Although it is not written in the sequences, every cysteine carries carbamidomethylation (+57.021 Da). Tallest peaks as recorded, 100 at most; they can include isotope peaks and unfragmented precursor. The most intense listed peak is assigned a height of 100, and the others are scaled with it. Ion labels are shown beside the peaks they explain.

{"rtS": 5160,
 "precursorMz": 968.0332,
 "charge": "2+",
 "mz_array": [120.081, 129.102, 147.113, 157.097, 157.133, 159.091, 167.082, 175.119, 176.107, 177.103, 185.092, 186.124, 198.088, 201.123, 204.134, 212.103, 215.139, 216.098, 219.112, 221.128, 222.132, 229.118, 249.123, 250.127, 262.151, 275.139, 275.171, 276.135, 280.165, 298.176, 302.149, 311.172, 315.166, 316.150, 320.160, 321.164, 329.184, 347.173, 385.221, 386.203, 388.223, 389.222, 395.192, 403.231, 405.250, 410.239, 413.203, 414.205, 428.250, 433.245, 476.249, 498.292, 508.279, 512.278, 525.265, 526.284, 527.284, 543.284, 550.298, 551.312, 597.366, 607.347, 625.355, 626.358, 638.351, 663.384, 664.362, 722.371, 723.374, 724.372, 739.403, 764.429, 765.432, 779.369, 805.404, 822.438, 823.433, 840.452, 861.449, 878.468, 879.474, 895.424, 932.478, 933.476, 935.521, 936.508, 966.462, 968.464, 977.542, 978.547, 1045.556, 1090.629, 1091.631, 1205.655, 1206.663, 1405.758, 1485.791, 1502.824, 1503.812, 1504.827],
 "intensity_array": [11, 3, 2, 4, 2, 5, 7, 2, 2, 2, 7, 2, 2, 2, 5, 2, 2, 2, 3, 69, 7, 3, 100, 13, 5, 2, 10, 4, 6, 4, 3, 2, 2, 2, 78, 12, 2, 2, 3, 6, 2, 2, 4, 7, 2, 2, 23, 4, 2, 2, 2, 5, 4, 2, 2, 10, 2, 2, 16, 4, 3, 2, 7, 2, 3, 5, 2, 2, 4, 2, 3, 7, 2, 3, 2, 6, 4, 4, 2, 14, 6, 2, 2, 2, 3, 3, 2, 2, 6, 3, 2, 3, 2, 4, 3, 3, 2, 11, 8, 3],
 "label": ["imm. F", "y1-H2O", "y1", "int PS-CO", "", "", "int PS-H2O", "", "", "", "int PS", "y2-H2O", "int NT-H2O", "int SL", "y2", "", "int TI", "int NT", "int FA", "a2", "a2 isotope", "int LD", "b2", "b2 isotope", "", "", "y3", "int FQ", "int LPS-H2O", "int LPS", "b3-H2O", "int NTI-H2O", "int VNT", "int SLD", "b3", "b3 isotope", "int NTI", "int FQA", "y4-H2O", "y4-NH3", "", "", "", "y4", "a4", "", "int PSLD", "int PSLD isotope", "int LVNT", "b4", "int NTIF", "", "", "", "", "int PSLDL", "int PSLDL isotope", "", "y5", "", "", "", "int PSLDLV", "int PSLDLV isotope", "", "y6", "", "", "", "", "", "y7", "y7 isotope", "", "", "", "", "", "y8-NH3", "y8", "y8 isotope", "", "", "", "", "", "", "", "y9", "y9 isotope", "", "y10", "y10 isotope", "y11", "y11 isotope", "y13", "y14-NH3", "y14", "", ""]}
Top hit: TFALPSLDLVNTIFQAGK
Estimated confidence: 99%
PTMs: none | Mass error: +0.3 ppm | Backbone bonds with an ion: 15 of 17 | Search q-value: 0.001 | Protein match: Uncharacterized protein (PROFUN_12677, A0A2P6N725) | Specificity: one end was not made by the enzyme

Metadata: The protease used was trypsin. Run on Q Exactive HF.